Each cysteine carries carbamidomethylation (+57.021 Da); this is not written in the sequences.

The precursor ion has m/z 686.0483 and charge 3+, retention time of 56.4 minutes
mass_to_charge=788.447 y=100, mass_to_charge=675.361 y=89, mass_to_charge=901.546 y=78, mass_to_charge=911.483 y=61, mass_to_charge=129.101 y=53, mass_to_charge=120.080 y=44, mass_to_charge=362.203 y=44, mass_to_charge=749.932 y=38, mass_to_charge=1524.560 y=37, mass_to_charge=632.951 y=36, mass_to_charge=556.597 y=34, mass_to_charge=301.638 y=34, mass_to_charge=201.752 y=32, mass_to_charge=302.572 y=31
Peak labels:
ion	m/z
y4	362.203
y7 +AEL	675.361
y8 +L	788.447
y9 +L	901.546
b9	911.483
y1-H2O	129.101
immonium F	120.080
Ranked matches:
  KLPEAAVSDPFLLAELGSAK	fairly confident
Calculated monoisotopic mass: 2055.1252 Da
Intensity explained: 66%
Cleavages seen: 5 of 19
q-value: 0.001
From protein: F-box/SPRY domain-containing protein 1 (fsn-1, Q18223)
Measured neutral mass: 2055.123 Da
Stretches of unproven order: K1-D9, P10-F11, A14-L16, G17-K20

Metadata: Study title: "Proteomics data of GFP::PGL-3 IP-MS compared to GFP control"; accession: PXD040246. Organism(s): Caenorhabditis elegans. Embryo extracts incubated with GFP-Trap beads, washed, boiled in SDS buffer, SDS-PAGE and in-gel digestion; nanoLC (C18, 73-min gradient) on Orbitrap Exploris 480 with FAIMS Pro (CV -45/-65), DDA, label-free quantification. Recorded for this sample: material: embryos; treatment: heat stress (26 °C); extract: GFP-Trap immunoprecipitation. Cleaved with trypsin. Acquisition details: instrument Orbitrap Exploris 480, fragmentation HCD.